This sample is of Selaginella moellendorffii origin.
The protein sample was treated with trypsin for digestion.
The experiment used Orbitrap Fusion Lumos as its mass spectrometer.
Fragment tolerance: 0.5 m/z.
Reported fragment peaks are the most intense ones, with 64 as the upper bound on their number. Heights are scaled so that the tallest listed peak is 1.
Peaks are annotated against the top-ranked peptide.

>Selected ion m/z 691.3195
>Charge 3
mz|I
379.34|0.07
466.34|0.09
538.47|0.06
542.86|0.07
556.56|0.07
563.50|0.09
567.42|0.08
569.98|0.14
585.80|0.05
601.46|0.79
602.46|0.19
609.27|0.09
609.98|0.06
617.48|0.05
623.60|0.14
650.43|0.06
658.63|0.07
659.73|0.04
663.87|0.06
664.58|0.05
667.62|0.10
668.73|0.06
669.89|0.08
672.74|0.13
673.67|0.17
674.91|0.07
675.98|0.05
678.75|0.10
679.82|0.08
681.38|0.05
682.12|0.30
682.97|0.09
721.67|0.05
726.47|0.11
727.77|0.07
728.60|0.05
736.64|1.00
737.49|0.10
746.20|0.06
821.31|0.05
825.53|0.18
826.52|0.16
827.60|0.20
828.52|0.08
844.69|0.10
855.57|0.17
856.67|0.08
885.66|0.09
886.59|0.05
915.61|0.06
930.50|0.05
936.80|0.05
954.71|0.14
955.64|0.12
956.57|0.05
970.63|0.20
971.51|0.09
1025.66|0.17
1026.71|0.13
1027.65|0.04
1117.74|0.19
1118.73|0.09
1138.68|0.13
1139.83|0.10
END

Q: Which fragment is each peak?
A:
736.64: y11++
601.46: b5+
827.60: b7+
970.63: y7+
602.46: b5+ isotope
1117.74: y8+
855.57: y6+
623.60: y9++
726.47: y5+
844.69: y13++
885.66: b14++
971.51: y7+ isotope
563.50: y4+
1118.73: y8+ isotope
856.67: y6+ isotope
828.52: b7+ isotope

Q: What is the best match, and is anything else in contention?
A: RLDTDPEKFDEYMEQR
Posterior probability: 0.99

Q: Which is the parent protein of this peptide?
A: Uncharacterized protein (SELMODRAFT_437723, D8QP52), residues 174 to 189 (other genes whose proteins hold it: 1).